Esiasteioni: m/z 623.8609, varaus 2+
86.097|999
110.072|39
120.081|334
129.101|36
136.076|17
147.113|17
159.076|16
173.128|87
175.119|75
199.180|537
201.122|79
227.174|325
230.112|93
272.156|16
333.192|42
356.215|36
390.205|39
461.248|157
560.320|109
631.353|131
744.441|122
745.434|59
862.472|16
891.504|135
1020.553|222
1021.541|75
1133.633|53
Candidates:
1) ILEFLAVGAWK 50%
2) IIEFLAVGAWK 50%
The I/L forms fit the peaks equally well.
Assigned peaks (top candidate): 147.113: y(1); 333.192: y(2); 461.248: y(4); 560.320: y(5); 631.353: y(6); 744.441: y(7); 891.504: y(8); 1020.553: y(9); 1133.633: y(10); 227.174: b(2); 356.215: b(3); 129.101: y(1)-H2O; 199.180: a(2); 390.205: int LEF; 86.097: immonium L/I; 120.081: immonium F

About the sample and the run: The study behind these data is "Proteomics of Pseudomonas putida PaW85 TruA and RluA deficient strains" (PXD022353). Taxon: Pseudomonas putida KT2440. Peptides were produced with trypsin as the protease. The data come from LTQ Orbitrap XL.